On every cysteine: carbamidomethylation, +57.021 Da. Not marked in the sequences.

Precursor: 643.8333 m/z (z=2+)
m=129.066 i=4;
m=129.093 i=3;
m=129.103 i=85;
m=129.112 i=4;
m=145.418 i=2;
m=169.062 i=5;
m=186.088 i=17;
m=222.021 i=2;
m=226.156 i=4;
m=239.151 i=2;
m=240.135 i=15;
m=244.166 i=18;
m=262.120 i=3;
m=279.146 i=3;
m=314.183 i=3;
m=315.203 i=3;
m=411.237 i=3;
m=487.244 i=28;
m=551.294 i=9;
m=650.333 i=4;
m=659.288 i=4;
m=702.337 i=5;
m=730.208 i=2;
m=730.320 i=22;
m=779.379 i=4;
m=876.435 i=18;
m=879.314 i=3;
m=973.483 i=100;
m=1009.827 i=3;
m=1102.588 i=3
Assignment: GQKPPEGFMAPK - 99%
Modified residues: none; Elemental formula: C58H91N15O16S; Bond coverage: 7 of 11; Source protein: Bifunctional 3'-phosphoadenosine 5'-phosphosulfate synthase 1 (PAPSS1, O43252); Position in protein: 598-609; Neutral mass: 1285.652 Da; Order not shown by the fragments: G1-Q2, G7-M9, P11-K12
Peak labels:
y2+: 244.17
y3+: 315.20
y6+: 650.33
y7+: 779.38
y8+: 876.44
y9+: 973.48
y9++: 487.24
y10++: 551.29
b2+: 186.09
b3+: 314.18
b4+: 411.24
y1-H2O+: 129.10
y2-H2O+: 226.16
b2-NH3+: 169.06
int(PPEGFM): 659.29

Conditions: The biological material was derived from Homo sapiens. Fragmentation technique: HCD.